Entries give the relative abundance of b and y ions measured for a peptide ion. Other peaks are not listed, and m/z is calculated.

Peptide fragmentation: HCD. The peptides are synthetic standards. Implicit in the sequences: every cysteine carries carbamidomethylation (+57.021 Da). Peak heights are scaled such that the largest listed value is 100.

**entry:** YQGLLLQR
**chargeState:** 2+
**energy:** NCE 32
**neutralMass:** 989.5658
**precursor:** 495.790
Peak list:
175.119 <11> = y(1)
292.129 <13> = b(2)
303.178 <7> = y(2)
349.151 <8> = b(3)
416.262 <13> = y(3)
529.346 <19> = y(4)
642.430 <7> = y(5)
699.451 <100> = y(6)
827.510 <12> = y(7)

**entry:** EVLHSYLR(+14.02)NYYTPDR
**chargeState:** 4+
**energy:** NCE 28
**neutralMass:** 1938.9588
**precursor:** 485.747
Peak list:
175.119 <27> = y(1)
194.103 <14> = y(3)^2
229.118 <1> = b(2)
244.627 <1> = y(4)^2
290.146 <8> = y(2)
387.199 <100> = y(3)
488.246 <24> = y(4)
533.595 <6> = y(12)^3
563.804 <4> = b(9)^2
571.290 <3> = y(13)^3
606.312 <3> = y(9)^2
645.336 <10> = b(10)^2
651.310 <1> = y(5)
687.844 <3> = y(10)^2
726.867 <1> = b(11)^2
731.360 <8> = y(11)^2
799.889 <1> = y(12)^2

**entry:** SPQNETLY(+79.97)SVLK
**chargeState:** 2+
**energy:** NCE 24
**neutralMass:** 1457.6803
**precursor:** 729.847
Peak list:
147.113 <27> = y(1)
185.092 <20> = b(2)
260.197 <22> = y(2)
313.151 <13> = b(3)
427.194 <21> = b(4)
446.297 <22> = y(4)
556.236 <56> = b(5)
637.805 <58> = y(10)^2
657.284 <10> = b(6)
686.331 <100> = y(11)^2
689.327 <52> = y(5)
770.368 <10> = b(7)
802.411 <32> = y(6)
903.459 <94> = y(7)
1013.398 <11> = b(8)
1032.501 <27> = y(8)
1100.430 <3> = b(9)
1146.544 <66> = y(9)
1199.498 <6> = b(10)
1274.603 <8> = y(10)
1312.582 <14> = b(11)

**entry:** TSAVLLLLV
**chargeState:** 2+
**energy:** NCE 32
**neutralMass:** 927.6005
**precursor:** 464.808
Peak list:
118.086 <100> = y(1)
231.170 <49> = y(2)
359.193 <25> = b(4)
472.277 <35> = b(5)
585.361 <80> = b(6)
698.445 <81> = b(7)
811.529 <20> = b(8)

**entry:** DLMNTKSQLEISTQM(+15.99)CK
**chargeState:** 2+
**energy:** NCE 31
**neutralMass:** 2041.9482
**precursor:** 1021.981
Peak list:
147.113 <5> = y(1)
229.118 <43> = b(2)
307.143 <36> = y(2)
360.159 <14> = b(3)
454.179 <34> = y(3)
474.202 <18> = b(4)
575.249 <45> = b(5)
582.237 <9> = y(4)
683.285 <27> = y(5)
703.344 <7> = b(6)
734.860 <7> = y(12)^2
770.317 <100> = y(6)
785.384 <30> = y(13)^2
790.376 <32> = b(7)
842.406 <20> = y(14)^2
883.401 <50> = y(7)
907.926 <30> = y(15)^2
918.435 <20> = b(8)
964.468 <30> = y(16)^2
1012.444 <45> = y(8)
1031.519 <18> = b(9)
1125.528 <41> = y(9)
1160.562 <23> = b(10)
1253.586 <16> = y(10)
1273.646 <23> = b(11)
1340.618 <66> = y(11)
1468.713 <16> = y(12)

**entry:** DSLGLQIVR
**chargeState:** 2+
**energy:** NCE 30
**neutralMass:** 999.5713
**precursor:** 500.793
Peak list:
175.119 <8> = y(1)
203.066 <13> = b(2)
274.187 <7> = y(2)
314.711 <4> = y(5)^2
316.150 <3> = b(3)
373.172 <9> = b(4)
387.271 <12> = y(3)
399.763 <9> = y(7)^2
486.256 <2> = b(5)
515.330 <31> = y(4)
628.414 <17> = y(5)
685.436 <100> = y(6)
798.520 <14> = y(7)

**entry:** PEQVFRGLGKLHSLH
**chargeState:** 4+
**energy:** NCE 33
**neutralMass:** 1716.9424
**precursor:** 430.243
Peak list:
156.077 <100> = y(1)
227.103 <15> = b(2)
247.130 <27> = y(4)^2
269.161 <13> = y(2)
303.672 <10> = y(5)^2
355.161 <9> = b(3)
356.193 <26> = y(3)
367.719 <2> = y(6)^2
379.203 <2> = b(6)^2
396.230 <3> = y(7)^2
422.247 <2> = y(11)^3
454.230 <2> = b(4)
454.926 <1> = b(12)^3
455.270 <7> = y(12)^3
481.283 <2> = y(9)^2
493.252 <23> = y(4)
497.956 <5> = y(13)^3
540.970 <5> = y(14)^3
556.814 <3> = b(10)^2
559.333 <1> = y(10)^2
606.336 <8> = y(5)
613.356 <1> = b(11)^2
632.867 <9> = y(11)^2
682.401 <13> = y(12)^2
734.431 <1> = y(6)
746.431 <2> = y(13)^2
791.452 <2> = y(7)
984.526 <1> = b(9)

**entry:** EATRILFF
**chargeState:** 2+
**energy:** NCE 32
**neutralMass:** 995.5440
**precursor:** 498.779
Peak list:
166.086 <87> = y(1)
313.155 <45> = y(2)
458.236 <24> = b(4)
571.320 <32> = b(5)
684.404 <100> = b(6)
695.424 <7> = y(5)
796.472 <10> = y(6)
831.472 <52> = b(7)

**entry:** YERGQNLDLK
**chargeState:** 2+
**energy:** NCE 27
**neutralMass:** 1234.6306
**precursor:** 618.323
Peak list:
147.113 <26> = y(1)
260.197 <85> = y(2)
293.113 <2> = b(2)
375.224 <7> = y(3)
431.214 <1> = b(7)^2
449.214 <2> = b(3)
472.270 <7> = y(8)^2
488.308 <2> = y(4)
488.728 <19> = b(8)^2
545.270 <3> = b(9)^2
634.294 <3> = b(5)
748.337 <5> = b(6)
787.431 <3> = y(7)
861.421 <7> = b(7)
976.448 <100> = b(8)
1089.532 <23> = b(9)

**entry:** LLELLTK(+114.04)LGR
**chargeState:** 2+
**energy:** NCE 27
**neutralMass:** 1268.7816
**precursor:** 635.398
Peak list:
175.119 <6> = y(1)
227.175 <56> = b(2)
232.140 <24> = y(2)
345.224 <26> = y(3)
356.218 <61> = b(3)
401.251 <5> = y(6)^2
457.793 <5> = y(7)^2
469.302 <41> = b(4)
522.314 <25> = y(8)^2
578.856 <17> = y(9)^2
582.386 <15> = b(5)
587.362 <31> = y(4)
683.434 <7> = b(6)
688.410 <100> = y(5)
801.494 <79> = y(6)
914.578 <59> = y(7)
925.572 <9> = b(7)
1038.656 <9> = b(8)
1043.621 <82> = y(8)
1095.677 <3> = b(9)
1156.705 <7> = y(9)

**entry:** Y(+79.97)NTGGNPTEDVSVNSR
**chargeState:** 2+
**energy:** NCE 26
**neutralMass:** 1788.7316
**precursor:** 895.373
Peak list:
175.119 <3> = y(1)
262.151 <6> = y(2)
358.080 <15> = b(2)
376.194 <22> = y(3)
459.128 <12> = b(3)
475.262 <7> = y(4)
516.149 <2> = b(4)
552.270 <8> = y(10)^2
562.294 <37> = y(5)
573.170 <3> = b(5)
609.291 <3> = y(11)^2
661.363 <10> = y(6)
687.213 <20> = b(6)
716.837 <19> = y(14)^2
773.858 <1> = y(15)^2
776.390 <20> = y(7)
784.266 <1> = b(7)
885.314 <3> = b(8)
905.432 <11> = y(8)
1006.480 <6> = y(9)
1014.356 <4> = b(9)
1103.533 <100> = y(10)
1129.383 <3> = b(10)
1217.576 <8> = y(11)
1228.452 <6> = b(11)
1274.597 <11> = y(12)
1331.619 <16> = y(13)
1414.552 <2> = b(13)
1432.666 <4> = y(14)

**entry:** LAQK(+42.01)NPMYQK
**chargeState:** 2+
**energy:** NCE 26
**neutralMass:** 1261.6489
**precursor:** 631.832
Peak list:
147.113 <17> = y(1)
185.128 <25> = b(2)
275.171 <21> = y(2)
299.171 <12> = b(5)^2
313.187 <17> = b(3)
347.698 <1> = b(6)^2
413.218 <5> = b(7)^2
438.235 <32> = y(3)
475.742 <5> = y(7)^2
483.293 <23> = b(4)
539.771 <68> = y(8)^2
569.275 <6> = y(4)
575.290 <36> = y(9)^2
597.336 <20> = b(5)
666.328 <100> = y(5)
694.388 <1> = b(6)
780.371 <80> = y(6)
825.429 <8> = b(7)
950.476 <66> = y(7)
988.492 <8> = b(8)
1078.535 <32> = y(8)
1116.551 <2> = b(9)
1149.572 <9> = y(9)

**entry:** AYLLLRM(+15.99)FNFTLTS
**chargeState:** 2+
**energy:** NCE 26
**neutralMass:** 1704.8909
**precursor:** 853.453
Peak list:
207.098 <100> = y(2)
235.108 <48> = b(2)
320.182 <21> = y(3)
348.192 <61> = b(3)
421.229 <15> = y(4)
461.276 <34> = b(4)
568.298 <13> = y(5)
569.807 <42> = b(9)^2
574.360 <11> = b(5)
643.342 <60> = b(10)^2
679.860 <8> = y(11)^2
693.866 <82> = b(11)^2
730.461 <21> = b(6)
736.403 <6> = y(12)^2
750.408 <16> = b(12)^2
800.931 <56> = b(13)^2
1024.565 <44> = b(8)
1138.608 <45> = b(9)
1245.630 <11> = y(10)
1285.676 <47> = b(10)
1386.724 <50> = b(11)
1499.808 <27> = b(12)